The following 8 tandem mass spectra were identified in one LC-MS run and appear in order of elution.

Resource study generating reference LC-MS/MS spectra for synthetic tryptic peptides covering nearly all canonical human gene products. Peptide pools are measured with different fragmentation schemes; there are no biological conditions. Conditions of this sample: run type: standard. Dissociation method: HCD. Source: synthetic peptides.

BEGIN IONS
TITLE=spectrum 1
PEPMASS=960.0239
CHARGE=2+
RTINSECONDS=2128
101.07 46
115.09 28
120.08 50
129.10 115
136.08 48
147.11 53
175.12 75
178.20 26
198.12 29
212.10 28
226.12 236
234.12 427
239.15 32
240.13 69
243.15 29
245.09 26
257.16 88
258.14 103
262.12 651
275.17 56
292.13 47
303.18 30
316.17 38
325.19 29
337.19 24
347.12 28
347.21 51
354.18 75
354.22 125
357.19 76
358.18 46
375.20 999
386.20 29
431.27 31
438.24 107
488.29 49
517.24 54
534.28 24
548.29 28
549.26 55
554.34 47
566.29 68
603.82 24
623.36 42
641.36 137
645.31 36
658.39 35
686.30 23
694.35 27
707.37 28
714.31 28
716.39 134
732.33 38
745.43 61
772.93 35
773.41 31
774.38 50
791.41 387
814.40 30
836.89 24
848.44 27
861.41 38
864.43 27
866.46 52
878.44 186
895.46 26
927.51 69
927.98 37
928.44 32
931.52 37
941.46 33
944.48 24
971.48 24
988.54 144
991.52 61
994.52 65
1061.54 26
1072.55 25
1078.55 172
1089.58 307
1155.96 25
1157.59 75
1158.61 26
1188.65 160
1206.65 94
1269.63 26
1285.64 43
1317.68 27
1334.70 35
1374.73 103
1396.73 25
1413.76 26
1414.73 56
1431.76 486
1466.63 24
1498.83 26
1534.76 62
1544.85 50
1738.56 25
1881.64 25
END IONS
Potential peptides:
1) NFLLPQKSLSPQQYQK	0.99
Fragment assignments: Q immonium 101.07 | F immonium 120.08 | y1-H2O 129.10 | Y immonium 136.08 | y1 147.11 | internal PQ-CO 198.12 | internal PQ 226.12 | a2 234.12 | b2-NH3 245.09 | y2-H2O 257.16 | y2-NH3 258.14 | b2 262.12 | y2 275.17 | internal QY 292.13 | a3 347.21 | internal PQQ 354.18 | b3-H2O 357.19 | b3-NH3 358.18 | b3 375.20 | y3 438.24 | b4 488.29 | internal PQQY 517.24 | y4-H2O 548.29 | y4-NH3 549.26 | y4 566.29 | y10++ 603.82 | internal PQKSLS 641.36 | y5 694.35 | y12-H2O++ 707.37 | y12++ 716.39 | y13++ 772.93 | y6-NH3 774.38 | y6 791.41 | y7-NH3 861.41 | y7 878.44 | y8 991.52 | y9-NH3 1061.54 | y9 1078.55 | y10-H2O 1188.65 | y10 1206.65 | y11-NH3 1317.68 | y11 1334.70 | y12-H2O 1413.76 | y12-NH3 1414.73 | y12 1431.76 | y13 1544.85

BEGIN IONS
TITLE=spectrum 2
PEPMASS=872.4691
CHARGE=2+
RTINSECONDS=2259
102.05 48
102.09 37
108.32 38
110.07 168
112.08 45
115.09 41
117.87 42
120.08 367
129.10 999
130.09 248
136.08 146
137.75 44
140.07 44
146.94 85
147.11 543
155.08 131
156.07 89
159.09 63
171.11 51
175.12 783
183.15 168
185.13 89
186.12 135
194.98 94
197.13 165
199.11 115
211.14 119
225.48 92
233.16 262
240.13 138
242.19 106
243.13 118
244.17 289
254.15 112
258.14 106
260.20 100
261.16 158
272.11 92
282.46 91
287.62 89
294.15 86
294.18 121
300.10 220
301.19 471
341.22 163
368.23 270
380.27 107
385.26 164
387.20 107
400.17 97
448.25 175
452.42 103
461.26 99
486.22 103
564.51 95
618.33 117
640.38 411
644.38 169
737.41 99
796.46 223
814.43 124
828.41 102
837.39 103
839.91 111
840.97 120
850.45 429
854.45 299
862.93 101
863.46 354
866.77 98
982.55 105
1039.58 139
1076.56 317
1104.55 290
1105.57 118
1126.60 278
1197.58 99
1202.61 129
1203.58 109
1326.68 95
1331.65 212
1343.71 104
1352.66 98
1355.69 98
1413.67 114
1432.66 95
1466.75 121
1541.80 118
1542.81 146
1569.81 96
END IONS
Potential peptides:
1) FINSRSGWGVPGTPLR	0.99
Fragment assignments: F immonium 120.08 | W immonium 159.09 | y1 175.12 | a2 233.16 | internal GVP 254.15 | b2 261.16 | y3-NH3 368.23 | y3 385.26 | b5 618.33 | y6 640.38 | y8 796.46 | precursor-H2O++ 863.46 | y9 982.55 | y10 1039.58 | a10 1076.56 | b10 1104.55 | y11 1126.60 | y14-NH3 1466.75 | b15 1569.81

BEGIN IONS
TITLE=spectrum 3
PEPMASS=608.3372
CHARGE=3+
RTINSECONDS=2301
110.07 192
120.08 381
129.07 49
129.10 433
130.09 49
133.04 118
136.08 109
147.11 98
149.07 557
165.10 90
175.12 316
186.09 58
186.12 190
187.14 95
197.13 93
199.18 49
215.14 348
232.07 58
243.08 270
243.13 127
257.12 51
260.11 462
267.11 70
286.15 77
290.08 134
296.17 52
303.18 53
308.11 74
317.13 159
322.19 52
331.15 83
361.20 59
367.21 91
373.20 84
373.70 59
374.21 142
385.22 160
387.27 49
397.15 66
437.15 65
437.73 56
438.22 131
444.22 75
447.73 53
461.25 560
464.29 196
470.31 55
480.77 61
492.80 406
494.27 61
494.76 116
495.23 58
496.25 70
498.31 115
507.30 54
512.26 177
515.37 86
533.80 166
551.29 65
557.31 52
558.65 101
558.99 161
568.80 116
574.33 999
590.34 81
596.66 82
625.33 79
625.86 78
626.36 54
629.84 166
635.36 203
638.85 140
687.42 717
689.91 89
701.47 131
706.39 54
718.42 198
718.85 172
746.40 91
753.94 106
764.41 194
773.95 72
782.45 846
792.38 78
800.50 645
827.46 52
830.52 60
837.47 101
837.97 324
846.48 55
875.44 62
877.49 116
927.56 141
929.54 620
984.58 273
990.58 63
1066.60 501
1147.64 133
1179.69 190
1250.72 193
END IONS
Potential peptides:
1) MQGAGKALHELLLSAQR	0.99
Fragment assignments: H immonium 110.07 | internal GA 129.07 | y1 175.12 | internal QG 186.09 | internal GK 186.12 | internal EL-CO 215.14 | b2-NH3 243.08 | internal EL 243.13 | internal QGA 257.12 | b2 260.11 | internal HE 267.11 | y2-NH3 286.15 | y2 303.18 | b3 317.13 | internal ALH 322.19 | y3 374.21 | y4-NH3 444.22 | b9++ 447.73 | y4 461.25 | b10++ 512.26 | y9++ 533.80 | y5-NH3 557.31 | b11++ 568.80 | y5 574.33 | y10++ 590.34 | y11++ 625.86 | y6 687.42 | y12++ 689.91 | y13++ 718.42 | y14++ 753.94 | y15++ 782.45 | y7 800.50 | y16-H2O++ 837.47 | y16-NH3++ 837.97 | y16++ 846.48 | y8 929.54 | y9 1066.60 | y10 1179.69 | y11 1250.72

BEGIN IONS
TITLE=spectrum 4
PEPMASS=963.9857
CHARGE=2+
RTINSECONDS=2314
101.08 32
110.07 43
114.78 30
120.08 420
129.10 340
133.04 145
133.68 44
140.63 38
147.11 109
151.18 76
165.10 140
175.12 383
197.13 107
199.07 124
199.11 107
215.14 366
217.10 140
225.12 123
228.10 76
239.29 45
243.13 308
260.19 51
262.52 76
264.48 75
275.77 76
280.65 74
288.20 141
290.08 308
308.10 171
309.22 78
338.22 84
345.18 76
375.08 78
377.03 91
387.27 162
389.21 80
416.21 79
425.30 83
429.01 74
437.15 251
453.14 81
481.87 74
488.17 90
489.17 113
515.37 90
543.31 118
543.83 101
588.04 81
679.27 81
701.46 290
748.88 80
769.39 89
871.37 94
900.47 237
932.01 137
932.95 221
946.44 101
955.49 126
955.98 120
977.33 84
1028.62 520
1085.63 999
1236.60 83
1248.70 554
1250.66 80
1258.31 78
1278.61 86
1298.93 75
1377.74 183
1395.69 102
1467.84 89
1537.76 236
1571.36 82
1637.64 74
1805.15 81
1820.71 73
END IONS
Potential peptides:
1) ELFC(+57.02)EYGPTESVKVIR	0.99
Fragment assignments: F immonium 120.08 | C(cam) immonium 133.04 | y1 175.12 | internal PT 199.11 | a2 215.14 | b2-H2O 225.12 | b2 243.13 | y2 288.20 | internal C(+57.02)E 290.08 | internal FC(+57.02) 308.10 | y3 387.27 | internal FC(+57.02)E 437.15 | internal C(+57.02)EY 453.14 | y4 515.37 | y10++ 543.31 | b5 679.27 | y6 701.46 | y13++ 769.39 | precursor-NH3++ 955.49 | y9 1028.62 | y10 1085.63 | y11 1248.70 | y12 1377.74 | y13 1537.76

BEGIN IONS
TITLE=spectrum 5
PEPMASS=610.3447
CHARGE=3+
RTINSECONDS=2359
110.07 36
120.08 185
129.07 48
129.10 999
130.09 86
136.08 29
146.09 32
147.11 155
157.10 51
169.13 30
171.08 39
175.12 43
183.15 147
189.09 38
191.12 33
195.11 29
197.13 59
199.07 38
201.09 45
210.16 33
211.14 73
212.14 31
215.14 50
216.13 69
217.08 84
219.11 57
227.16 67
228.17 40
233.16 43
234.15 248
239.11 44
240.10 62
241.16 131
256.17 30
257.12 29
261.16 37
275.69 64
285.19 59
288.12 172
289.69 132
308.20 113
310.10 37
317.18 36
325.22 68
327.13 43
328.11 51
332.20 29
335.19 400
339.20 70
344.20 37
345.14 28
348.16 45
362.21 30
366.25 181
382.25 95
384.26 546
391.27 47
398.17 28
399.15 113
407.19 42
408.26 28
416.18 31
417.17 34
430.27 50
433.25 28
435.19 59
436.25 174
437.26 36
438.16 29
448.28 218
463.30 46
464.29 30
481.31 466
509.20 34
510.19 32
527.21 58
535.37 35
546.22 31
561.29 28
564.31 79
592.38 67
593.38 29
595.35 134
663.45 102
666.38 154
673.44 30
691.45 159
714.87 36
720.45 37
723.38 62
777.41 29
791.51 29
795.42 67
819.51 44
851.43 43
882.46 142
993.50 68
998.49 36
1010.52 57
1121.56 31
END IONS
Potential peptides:
1) GVKVPPLQQSEAFLTSK	0.99
Fragment assignments: F immonium 120.08 | a2 129.10 | y1-NH3 130.09 | y1 147.11 | b2 157.10 | internal VP-CO 169.13 | internal TS-H2O 171.08 | internal PL-CO 183.15 | internal TS 189.09 | internal AF-CO 191.12 | internal PP 195.11 | internal VP 197.13 | internal SE-H2O 199.07 | internal EA 201.09 | internal PL 211.14 | internal LT 215.14 | y2-H2O 216.13 | internal SE 217.08 | internal AF 219.11 | internal VK 228.17 | internal FL-CO 233.16 | y2 234.15 | b5++ 241.16 | internal QQ 257.12 | internal FL 261.16 | b3 285.19 | internal SEA 288.12 | b6++ 289.69 | internal PPL 308.20 | y3-H2O 317.18 | internal KVP 325.22 | internal QSE-H2O 327.13 | internal AFL 332.20 | y3 335.19 | internal PLQ 339.20 | internal FLT-H2O 344.20 | internal QSE 345.14 | internal EAF 348.16 | internal FLT 362.21 | b4-H2O 366.25 | b4 384.26 | internal QSEA 416.18 | y4-H2O 430.27 | internal AFLT 433.25 | internal SEAF 435.19 | y4 448.28 | b5-H2O 463.30 | b5-NH3 464.29 | b5 481.31 | internal PPLQQ 564.31 | y5 595.35 | y6 666.38 | b7-H2O 673.44 | b7 691.45 | y13-NH3++ 714.87 | y13++ 723.38 | a8 791.51 | y7 795.42 | b8 819.51 | y8 882.46 | y9-NH3 993.50 | y9 1010.52 | y10-NH3 1121.56

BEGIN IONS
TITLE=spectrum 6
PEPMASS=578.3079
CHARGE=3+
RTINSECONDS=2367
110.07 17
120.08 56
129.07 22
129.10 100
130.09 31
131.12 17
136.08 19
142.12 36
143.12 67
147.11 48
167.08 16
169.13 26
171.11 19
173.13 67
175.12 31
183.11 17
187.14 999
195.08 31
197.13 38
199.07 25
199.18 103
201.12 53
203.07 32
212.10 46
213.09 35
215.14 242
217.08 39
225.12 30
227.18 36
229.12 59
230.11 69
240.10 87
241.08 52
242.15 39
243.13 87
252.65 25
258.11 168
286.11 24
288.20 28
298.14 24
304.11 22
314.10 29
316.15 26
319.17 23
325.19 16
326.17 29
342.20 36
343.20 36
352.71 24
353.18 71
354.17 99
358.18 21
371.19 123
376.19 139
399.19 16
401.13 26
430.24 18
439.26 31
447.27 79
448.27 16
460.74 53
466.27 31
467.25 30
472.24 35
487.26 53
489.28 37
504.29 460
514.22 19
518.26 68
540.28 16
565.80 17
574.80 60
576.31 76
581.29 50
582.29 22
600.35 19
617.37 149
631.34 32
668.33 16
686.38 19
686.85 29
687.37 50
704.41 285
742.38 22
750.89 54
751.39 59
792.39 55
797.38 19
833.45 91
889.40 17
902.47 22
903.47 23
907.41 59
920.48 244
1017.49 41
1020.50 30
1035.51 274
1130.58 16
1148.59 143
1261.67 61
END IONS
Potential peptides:
1) TLQELLDSESLGGSRK	0.99
Fragment assignments: y1-H2O 129.10 | y1-NH3 130.09 | internal LG-CO 143.12 | y1 147.11 | internal LG 171.11 | internal SL-CO 173.13 | internal SL-H2O 183.11 | a2 187.14 | b2-H2O 197.13 | internal SE-H2O 199.07 | internal LL-CO 199.18 | internal SL 201.12 | internal DS 203.07 | b2 215.14 | internal SE 217.08 | internal EL-H2O 225.12 | internal LL 227.18 | internal LD 229.12 | internal QE-CO 230.11 | internal QE-H2O 240.10 | internal LQ 242.15 | internal EL 243.13 | y5++ 252.65 | internal QE 258.11 | internal SES-H2O 286.11 | internal LDS-H2O 298.14 | internal SES 304.11 | internal LDS 316.15 | b3-H2O 325.19 | b3-NH3 326.17 | internal LLD 342.20 | b3 343.20 | y7++ 352.71 | internal LQE-H2O 353.18 | internal GGSR 358.18 | internal LQE 371.19 | y4-NH3 430.24 | y4 447.27 | y9++ 460.74 | b4 472.24 | y5-NH3 487.26 | y5 504.29 | y10++ 518.26 | y11-H2O++ 565.80 | y11++ 574.80 | y6-NH3 600.35 | y6 617.37 | y12++ 631.34 | y13-H2O++ 686.85 | y7 704.41 | y14-H2O++ 750.89 | y14-NH3++ 751.39 | y8 833.45 | y9-H2O 902.47 | y9-H2O M+1 903.47 | y9 920.48 | y10-H2O 1017.49 | y10 1035.51 | y11-H2O 1130.58 | y11 1148.59 | y12 1261.67

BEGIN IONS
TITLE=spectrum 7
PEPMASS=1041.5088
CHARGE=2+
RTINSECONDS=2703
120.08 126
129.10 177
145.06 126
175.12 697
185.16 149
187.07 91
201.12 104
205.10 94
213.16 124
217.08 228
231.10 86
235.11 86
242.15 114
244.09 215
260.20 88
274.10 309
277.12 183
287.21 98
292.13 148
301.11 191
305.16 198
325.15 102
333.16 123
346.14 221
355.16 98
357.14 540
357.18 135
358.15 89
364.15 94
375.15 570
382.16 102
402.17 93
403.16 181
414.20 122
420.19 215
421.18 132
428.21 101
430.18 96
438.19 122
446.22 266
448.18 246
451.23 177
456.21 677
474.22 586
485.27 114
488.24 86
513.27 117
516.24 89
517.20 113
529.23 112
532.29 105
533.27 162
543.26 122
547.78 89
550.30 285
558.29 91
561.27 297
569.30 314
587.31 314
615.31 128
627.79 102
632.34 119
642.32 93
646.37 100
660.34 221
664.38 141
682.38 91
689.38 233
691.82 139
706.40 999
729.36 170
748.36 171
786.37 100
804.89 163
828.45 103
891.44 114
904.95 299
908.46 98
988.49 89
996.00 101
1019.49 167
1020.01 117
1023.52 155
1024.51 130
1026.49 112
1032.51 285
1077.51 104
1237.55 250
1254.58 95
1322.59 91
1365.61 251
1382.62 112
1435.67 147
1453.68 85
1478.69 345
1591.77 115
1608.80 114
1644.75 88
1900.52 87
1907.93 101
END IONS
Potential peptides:
1) SGETVILQC(+57.02)WSDVRFER	0.98
Fragment assignments: F immonium 120.08 | b2 145.06 | y1 175.12 | internal VI-CO 185.16 | internal GE 187.07 | internal TV 201.12 | internal VI 213.16 | internal LQ 242.15 | b3 274.10 | internal FE 277.12 | b4-H2O 357.14 | b4 375.15 | a5 446.22 | y3 451.23 | b5-H2O 456.21 | b5 474.22 | internal VRFE 532.29 | y8++ 547.78 | b6-H2O 569.30 | b6 587.31 | y9++ 627.79 | b7-H2O 682.38 | y5-NH3 689.38 | y10++ 691.82 | y5 706.40 | y11++ 748.36 | y12++ 804.89 | b8 828.45 | y7-NH3 891.44 | y14++ 904.95 | y7 908.46 | b9 988.49 | precursor-H2O++ 1032.51 | y8-NH3 1077.51 | y9-NH3 1237.55 | y9 1254.58 | y10-NH3 1365.61 | y10 1382.62 | y11-NH3 1478.69 | y12-NH3 1591.77 | y12 1608.80 | b16 1907.93

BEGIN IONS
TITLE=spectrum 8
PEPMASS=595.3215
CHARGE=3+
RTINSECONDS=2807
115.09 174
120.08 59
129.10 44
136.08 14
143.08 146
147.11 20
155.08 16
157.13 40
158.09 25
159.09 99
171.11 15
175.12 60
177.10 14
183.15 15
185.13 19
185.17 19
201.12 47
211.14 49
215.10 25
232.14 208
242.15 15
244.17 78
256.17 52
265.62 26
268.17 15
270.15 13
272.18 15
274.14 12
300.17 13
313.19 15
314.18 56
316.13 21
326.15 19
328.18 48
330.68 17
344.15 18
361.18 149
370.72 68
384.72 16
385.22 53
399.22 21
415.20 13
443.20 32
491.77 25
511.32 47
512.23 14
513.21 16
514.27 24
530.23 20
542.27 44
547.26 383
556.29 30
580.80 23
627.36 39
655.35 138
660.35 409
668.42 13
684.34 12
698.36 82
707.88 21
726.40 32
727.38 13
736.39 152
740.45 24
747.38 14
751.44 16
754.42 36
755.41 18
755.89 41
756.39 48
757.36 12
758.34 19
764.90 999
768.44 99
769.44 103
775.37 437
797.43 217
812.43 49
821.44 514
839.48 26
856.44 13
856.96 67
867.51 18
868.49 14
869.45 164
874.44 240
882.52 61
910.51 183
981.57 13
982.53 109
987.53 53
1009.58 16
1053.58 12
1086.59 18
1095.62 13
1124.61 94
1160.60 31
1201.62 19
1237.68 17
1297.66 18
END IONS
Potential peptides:
1) AALGGGRDVIVDLWEGR	0.99
Fragment assignments: a2 115.09 | b2 143.08 | internal AL-CO 157.13 | y1-NH3 158.09 | W immonium 159.09 | internal LG 171.11 | y1 175.12 | internal AL 185.13 | internal DV 215.10 | y2 232.14 | internal ALG 242.15 | b3 256.17 | y4-NH3++ 265.62 | internal LW-CO 272.18 | y4++ 274.14 | internal LW 300.17 | b4 313.19 | internal WE 316.13 | y5++ 330.68 | y3-NH3 344.15 | y3 361.18 | b9++ 399.22 | internal DLW 415.20 | y4-NH3 530.23 | y4 547.26 | y5 660.35 | b8 698.36 | y12++ 707.88 | y13-H2O++ 727.38 | y13++ 736.39 | y14-H2O++ 755.89 | y14-H2O++ M+1 756.39 | y6-H2O 757.36 | y6-NH3 758.34 | y14++ 764.90 | a9 769.44 | y6 775.37 | b9 797.43 | y15-H2O++ 812.43 | y15++ 821.44 | y16++ 856.96 | y7 874.44 | a10 882.52 | b10 910.51 | y8 987.53 | b11 1009.58 | y9 1086.59 | b12 1124.61 | y10 1201.62 | b13 1237.68